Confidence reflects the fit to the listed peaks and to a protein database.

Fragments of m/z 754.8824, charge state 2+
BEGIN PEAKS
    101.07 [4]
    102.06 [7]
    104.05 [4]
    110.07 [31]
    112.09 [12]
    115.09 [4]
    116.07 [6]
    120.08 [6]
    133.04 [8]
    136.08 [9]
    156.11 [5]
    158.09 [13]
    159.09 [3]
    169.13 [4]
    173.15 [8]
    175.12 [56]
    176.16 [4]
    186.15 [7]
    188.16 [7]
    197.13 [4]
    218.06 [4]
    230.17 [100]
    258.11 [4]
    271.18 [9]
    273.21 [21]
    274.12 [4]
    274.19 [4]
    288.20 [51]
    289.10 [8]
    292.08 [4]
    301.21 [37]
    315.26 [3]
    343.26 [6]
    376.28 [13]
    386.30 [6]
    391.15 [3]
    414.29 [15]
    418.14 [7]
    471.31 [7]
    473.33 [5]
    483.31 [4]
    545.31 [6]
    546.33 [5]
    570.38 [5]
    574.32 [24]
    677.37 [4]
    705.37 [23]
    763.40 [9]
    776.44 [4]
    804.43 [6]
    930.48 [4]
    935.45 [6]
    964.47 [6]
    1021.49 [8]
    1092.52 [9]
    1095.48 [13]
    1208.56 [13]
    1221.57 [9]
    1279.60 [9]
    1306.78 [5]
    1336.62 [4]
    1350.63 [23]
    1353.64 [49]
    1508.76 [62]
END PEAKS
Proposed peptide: (+229.16)-ALC(+57.02)MVC(+57.02)GAEIR (prob. 99%)
Chemical formula: C59[13C]4H110N17[15N]O18S3; Precursor error: -0.6 ppm; Intensity explained: 69%; Cleavages seen: 10 of 10
Ions assigned:
mz,ion
175.12,y1
288.20,y2
545.31,y5
935.45,y8
1095.48,y9
1208.56,y10
301.21,b1
414.29,b2
574.32,b3
705.37,b4
804.43,b5
964.47,b6
1021.49,b7
1092.52,b8
1221.57,b9
158.09,y1-NH3
271.18,y2-NH3
273.21,a1
386.30,a2
546.33,a3
677.37,a4
776.44,a5
1508.76,p
218.06,int(C(+57.02)G)
258.11,int(GAE)
274.12,int(LC(+57.02))
289.10,int(C(+57.02)GA)
292.08,int(C(+57.02)M)
391.15,int(C(+57.02)MV)
418.14,int(C(+57.02)GAE)
102.06,imm E
104.05,imm M
112.09,imm R-NH3
133.04,imm C(cam)
230.17,cleaved tag

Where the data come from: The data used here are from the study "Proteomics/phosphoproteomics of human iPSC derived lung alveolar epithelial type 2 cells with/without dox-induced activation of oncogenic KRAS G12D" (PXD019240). Taxon: Homo sapiens. Recorded for this sample: strain: iPSC line with NKX2-1 GFP and SFTPC tdTomato reporters; material: iPSC-derived alveolar epithelial type 2 cells; genotype: doxycycline-inducible KRAS G12D in AAVS1; extract: whole proteome; tmt mix: doxycycline vs vehicle. The digest was prepared with trypsin. MS/MS acquired on Q Exactive HF-X. Fragment m/z values are singly charged equivalents where a charge could be assigned, and as recorded otherwise.